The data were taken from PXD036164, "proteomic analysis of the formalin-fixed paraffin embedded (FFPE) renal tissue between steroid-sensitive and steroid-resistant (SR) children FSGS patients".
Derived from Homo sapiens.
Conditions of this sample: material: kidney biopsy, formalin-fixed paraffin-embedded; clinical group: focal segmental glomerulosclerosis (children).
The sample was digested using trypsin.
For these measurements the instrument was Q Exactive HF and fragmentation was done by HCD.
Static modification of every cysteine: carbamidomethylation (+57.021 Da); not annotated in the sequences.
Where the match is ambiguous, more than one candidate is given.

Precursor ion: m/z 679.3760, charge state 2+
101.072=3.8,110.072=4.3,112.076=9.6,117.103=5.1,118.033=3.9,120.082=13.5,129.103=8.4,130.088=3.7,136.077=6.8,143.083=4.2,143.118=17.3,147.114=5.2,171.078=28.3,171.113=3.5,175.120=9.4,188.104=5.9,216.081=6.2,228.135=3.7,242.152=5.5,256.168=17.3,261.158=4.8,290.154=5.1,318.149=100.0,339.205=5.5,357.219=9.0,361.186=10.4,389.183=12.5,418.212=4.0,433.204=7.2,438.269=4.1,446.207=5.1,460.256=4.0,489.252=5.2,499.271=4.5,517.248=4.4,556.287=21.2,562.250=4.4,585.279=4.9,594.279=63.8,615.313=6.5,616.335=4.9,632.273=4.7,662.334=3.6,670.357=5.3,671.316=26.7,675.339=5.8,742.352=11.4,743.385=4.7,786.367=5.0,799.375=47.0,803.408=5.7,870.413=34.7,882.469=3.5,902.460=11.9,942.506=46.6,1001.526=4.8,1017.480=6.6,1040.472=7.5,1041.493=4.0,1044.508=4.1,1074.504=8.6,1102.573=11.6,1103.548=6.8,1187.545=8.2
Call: VK(fo)TVVQLEGDNK
Estimated probability: 0.35
Close rivals: none found
Precursor neutral mass: 1356.737 Da
Explained peaks:
147.114	y1
261.158	y2
433.204	y4
562.250	y5
675.339	y6
803.408	y7
902.460	y8
1001.526	y9
1102.573	y10
256.168	b2
357.219	b3
129.103	y1-H2O
130.088	y1-NH3
786.367	y7-NH3
339.205	b3-H2O
438.269	b4-H2O
670.357	precursor-H2O++
101.072	Q immonium